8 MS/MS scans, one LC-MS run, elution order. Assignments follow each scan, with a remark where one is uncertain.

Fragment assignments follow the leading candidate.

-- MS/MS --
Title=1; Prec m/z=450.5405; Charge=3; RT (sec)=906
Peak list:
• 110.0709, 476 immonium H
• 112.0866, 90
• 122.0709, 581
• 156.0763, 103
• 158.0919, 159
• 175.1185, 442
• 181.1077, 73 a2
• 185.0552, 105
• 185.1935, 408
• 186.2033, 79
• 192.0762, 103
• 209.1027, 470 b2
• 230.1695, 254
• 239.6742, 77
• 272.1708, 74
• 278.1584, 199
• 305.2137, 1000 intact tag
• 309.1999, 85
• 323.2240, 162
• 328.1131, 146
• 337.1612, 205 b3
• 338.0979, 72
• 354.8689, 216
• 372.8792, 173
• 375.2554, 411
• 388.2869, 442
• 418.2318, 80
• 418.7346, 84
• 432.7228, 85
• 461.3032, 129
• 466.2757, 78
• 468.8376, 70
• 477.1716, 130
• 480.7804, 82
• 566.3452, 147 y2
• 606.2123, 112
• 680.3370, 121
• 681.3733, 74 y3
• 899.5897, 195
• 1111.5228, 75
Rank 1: AHQC[+57.0215]GDDDK[+304.2071] - 65% / other - 35%

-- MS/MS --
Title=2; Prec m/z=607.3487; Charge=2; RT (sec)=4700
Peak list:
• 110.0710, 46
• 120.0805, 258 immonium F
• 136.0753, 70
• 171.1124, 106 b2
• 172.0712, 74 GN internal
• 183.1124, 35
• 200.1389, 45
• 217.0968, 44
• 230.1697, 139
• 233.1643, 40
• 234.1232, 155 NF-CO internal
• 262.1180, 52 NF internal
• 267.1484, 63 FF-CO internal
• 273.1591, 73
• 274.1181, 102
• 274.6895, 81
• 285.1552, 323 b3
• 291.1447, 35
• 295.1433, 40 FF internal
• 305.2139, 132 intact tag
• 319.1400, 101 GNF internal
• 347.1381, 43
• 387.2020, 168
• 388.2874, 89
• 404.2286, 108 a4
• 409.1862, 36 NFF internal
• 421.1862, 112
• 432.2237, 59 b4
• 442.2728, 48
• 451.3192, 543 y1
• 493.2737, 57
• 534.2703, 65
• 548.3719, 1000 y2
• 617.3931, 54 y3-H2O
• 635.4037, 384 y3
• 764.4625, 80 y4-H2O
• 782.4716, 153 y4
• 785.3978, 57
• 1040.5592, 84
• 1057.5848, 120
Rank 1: LGNFFSPK[+304.2071] - 99%
Formula: C52[13C]7H89N11[15N]2O14 | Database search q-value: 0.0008

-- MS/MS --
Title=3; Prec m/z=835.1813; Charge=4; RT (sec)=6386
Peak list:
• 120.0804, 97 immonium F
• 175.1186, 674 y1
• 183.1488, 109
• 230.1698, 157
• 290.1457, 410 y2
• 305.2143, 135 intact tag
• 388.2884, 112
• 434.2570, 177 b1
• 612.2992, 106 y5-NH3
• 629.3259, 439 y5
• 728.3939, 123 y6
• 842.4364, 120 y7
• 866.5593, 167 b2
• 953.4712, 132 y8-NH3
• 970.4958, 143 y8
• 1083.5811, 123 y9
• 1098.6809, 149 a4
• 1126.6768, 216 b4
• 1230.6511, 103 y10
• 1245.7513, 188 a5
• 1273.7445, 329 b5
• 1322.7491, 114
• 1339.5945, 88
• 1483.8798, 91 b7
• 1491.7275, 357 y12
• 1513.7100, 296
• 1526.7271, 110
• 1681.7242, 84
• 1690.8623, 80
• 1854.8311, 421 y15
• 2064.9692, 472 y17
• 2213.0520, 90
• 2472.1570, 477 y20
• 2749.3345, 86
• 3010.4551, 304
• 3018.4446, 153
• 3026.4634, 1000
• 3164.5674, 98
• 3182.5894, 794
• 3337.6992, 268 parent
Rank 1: [+304.2071]-EK[+304.2071]PYFPIPEDC[+57.0215]TFIQNVPLEDR, carrying a sodium ion in place of a proton (+21.982 Da) at an undetermined site - 90%

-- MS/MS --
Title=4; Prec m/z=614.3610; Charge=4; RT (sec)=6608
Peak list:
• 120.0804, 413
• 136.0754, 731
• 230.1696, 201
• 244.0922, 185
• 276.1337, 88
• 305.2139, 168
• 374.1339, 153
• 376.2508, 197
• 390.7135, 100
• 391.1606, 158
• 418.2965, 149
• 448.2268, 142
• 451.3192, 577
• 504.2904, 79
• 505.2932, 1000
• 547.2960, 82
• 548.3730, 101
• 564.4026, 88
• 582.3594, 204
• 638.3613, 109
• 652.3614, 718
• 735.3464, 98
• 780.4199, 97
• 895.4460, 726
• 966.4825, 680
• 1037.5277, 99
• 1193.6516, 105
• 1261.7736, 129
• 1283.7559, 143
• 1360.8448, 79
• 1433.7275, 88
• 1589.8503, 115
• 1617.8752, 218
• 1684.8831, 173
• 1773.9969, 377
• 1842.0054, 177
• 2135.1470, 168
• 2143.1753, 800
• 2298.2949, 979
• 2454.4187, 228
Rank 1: none found

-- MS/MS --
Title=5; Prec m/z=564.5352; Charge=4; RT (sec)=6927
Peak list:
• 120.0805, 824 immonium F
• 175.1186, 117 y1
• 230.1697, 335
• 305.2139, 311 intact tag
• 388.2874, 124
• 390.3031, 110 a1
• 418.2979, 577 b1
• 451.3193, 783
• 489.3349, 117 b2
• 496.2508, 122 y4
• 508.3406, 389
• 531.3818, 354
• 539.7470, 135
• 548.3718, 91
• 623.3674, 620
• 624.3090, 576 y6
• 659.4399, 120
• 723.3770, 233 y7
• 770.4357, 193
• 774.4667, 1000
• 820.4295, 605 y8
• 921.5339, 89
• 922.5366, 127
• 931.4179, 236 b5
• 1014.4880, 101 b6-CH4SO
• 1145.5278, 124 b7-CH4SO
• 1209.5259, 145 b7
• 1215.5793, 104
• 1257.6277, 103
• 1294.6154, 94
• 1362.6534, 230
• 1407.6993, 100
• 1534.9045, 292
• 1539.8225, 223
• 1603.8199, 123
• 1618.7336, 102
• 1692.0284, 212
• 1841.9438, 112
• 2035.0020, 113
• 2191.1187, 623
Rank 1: [+304.2071]-LAM[+15.9949]QEFMILPVGASSFR with a calcium ion in place of two protons (+37.947 Da); the site is not settled - 90%

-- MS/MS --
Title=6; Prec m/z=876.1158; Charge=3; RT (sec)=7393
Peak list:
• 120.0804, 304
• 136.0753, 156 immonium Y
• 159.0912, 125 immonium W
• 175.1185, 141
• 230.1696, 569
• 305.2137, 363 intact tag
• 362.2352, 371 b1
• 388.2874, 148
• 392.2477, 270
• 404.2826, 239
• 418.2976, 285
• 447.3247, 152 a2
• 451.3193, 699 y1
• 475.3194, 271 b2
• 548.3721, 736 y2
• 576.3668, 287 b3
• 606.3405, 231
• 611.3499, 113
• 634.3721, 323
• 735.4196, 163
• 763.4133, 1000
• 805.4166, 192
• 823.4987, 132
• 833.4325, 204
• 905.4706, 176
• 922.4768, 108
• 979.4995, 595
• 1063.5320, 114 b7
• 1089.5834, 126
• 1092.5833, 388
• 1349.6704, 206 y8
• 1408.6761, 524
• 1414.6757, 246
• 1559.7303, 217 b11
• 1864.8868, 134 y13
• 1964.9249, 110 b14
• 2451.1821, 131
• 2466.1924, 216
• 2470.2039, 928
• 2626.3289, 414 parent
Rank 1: [+304.2071]-GITWGEDTLMEYLENPK[+304.2071], carrying a sodium ion in place of a proton (+21.982 Da) at an undetermined site - 90%

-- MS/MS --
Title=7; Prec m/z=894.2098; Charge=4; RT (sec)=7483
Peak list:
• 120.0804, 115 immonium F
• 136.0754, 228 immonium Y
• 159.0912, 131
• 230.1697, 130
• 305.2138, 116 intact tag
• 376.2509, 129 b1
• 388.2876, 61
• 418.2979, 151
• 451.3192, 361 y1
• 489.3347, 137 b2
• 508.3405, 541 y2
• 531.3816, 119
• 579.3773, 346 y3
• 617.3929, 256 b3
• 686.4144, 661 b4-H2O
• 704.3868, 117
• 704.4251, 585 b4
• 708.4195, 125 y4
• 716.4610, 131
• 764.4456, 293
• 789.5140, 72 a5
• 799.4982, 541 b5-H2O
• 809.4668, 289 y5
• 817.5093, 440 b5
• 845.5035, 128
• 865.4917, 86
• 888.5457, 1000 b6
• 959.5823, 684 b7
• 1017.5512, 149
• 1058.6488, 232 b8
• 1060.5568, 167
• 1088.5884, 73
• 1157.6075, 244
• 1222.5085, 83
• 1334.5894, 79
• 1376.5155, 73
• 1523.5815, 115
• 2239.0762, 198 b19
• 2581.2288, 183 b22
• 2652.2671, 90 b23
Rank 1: [+304.2071]-ALQSLAAVFSSSGYQGETDLNDAITEAGK[+304.2071], carrying a sodium ion in place of a proton (+21.982 Da) at an undetermined site - 90%

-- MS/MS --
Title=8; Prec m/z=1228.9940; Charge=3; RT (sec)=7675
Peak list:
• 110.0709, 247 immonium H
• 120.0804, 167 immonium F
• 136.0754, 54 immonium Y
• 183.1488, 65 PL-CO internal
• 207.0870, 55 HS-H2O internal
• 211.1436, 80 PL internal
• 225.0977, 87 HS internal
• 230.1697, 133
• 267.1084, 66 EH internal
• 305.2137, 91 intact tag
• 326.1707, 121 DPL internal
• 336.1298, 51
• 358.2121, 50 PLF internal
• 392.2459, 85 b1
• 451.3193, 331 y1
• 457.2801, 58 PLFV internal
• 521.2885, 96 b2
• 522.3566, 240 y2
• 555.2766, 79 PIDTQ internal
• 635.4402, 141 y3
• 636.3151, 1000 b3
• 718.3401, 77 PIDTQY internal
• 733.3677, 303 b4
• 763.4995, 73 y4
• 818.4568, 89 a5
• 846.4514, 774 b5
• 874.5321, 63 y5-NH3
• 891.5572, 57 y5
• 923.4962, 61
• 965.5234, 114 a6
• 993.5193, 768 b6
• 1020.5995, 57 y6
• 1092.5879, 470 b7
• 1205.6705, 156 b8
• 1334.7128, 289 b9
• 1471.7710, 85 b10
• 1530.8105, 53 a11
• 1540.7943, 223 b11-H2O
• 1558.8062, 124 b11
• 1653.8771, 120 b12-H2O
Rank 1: [+304.2071]-SEDPLFVLEHSLPIDTQYYLEQQLAK[+304.2071] - 99%
Formula: C157[13C]14H264N34[15N]4O51 | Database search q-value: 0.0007

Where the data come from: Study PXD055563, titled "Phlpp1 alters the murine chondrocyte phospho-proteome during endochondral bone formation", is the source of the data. The sample was obtained from Mus musculus. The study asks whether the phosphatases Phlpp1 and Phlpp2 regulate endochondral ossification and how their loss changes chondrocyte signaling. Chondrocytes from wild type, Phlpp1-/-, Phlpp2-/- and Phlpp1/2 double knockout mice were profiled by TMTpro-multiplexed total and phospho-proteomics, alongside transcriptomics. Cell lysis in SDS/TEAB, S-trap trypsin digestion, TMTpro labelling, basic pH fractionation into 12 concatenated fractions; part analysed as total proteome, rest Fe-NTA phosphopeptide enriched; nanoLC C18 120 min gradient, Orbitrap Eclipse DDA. The digest was prepared with trypsin.